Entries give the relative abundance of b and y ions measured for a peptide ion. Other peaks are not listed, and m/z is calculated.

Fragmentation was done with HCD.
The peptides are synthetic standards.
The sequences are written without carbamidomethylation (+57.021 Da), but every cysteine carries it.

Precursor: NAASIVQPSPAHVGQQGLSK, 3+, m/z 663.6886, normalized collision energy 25
147.113:7.2 [y1] 186.087:53.1 [b2] 234.145:6.8 [y2]
257.124:29.5 [b3] 344.156:18.9 [b4] 457.241:8.3 [b5]
556.309:4.4 [b6] 561.307:12.6 [y11++] 653.349:100.0 [y13++]
717.378:16.6 [y14++] 717.389:16.6 [y7] 766.913:60.6 [y15++]
823.455:21.5 [y16++] 866.971:51.4 [y17++] 868.452:5.9 [b9]
902.489:48.2 [y18++] 1121.606:4.2 [y11] 1305.691:11.1 [y13]

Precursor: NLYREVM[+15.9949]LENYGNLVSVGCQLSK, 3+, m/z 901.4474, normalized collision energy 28
147.113:13.9 [y1] 228.134:14.3 [b2] 234.145:15.5 [y2]
347.229:11.4 [y3] 475.287:6.3 [y4] 547.299:8.8 [b4]
582.790:7.1 [b9++] 639.811:9.8 [b10++] 692.340:49.9 [y6]
721.343:21.4 [b11++] 749.853:6.4 [b12++] 775.410:13.8 [b6]
791.408:17.9 [y7] 806.875:10.5 [b13++] 834.406:7.1 [y15++]
863.417:52.2 [b14++] 878.440:100.0 [y8] 922.445:25.0 [b7]
956.467:8.3 [b16++] 977.508:75.2 [y9] 1035.529:15.9 [b8]
1078.522:35.1 [y19++] 1090.593:16.4 [y10] 1164.572:24.9 [b9]
1178.557:21.1 [b20++] 1204.635:12.7 [y11] 1235.099:9.6 [b21++]
1261.657:14.0 [y12] 1278.615:15.6 [b10]

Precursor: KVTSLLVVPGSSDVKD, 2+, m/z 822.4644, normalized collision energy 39
228.171:37.7 [b2] 262.140:74.4 [y2] 329.218:14.3 [b3]
361.208:21.1 [y3] 416.250:10.2 [b4] 469.308:5.4 [b9++]
476.235:9.0 [y4] 529.334:17.6 [b5] 563.267:7.8 [y5]
642.419:19.8 [b6] 650.299:6.1 [y6] 707.321:9.4 [y7]
741.487:26.4 [b7] 804.373:100.0 [y8] 840.555:14.6 [b8]
903.442:14.9 [y9] 1002.510:3.8 [y10] 1115.594:1.7 [y11]

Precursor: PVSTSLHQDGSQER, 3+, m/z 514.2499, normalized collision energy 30
175.119:5.0 [y1] 197.128:17.7 [b2] 284.160:2.9 [b3]
304.162:1.3 [y2] 361.695:4.8 [b7++] 410.183:0.7 [y7++]
425.725:2.4 [b8++] 432.220:1.2 [y3] 472.240:1.2 [b5]
478.713:20.0 [y8++] 483.238:1.3 [b9++] 519.252:1.7 [y4]
535.255:4.4 [y9++] 576.274:11.4 [y5] 578.771:9.7 [y10++]
585.324:1.0 [b6] 629.295:10.0 [y11++] 672.811:100.0 [y12++]
691.301:13.7 [y6] 722.345:36.6 [y13++] 819.359:18.5 [y7]
956.418:9.1 [y8] 1156.534:0.9 [y10]

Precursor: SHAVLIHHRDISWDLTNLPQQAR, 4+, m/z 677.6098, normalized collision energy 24
175.119:1.7 [y1] 225.098:4.1 [b2] 246.156:1.3 [y2]
296.135:1.5 [b3] 300.167:25.5 [y5++] 356.709:3.5 [y6++]
374.215:2.8 [y3] 464.254:1.7 [y8++] 502.273:5.1 [y4]
508.288:0.9 [b5] 556.618:14.4 [b14+++] 594.313:8.5 [b15+++]
599.326:100.0 [y5] 627.995:10.4 [b16+++] 640.355:1.8 [b11++]
666.010:22.1 [b17+++] 671.349:1.9 [y11++] 703.704:13.8 [b18+++]
712.410:7.8 [y6] 776.910:1.5 [b13++] 826.453:16.9 [y7]
828.447:2.8 [y21+++] 834.424:24.6 [b14++] 890.966:16.5 [b15++]
927.501:5.2 [y8] 941.490:5.6 [b16++] 998.511:36.0 [b17++]
1055.053:9.3 [b18++] 1167.609:1.5 [b20++]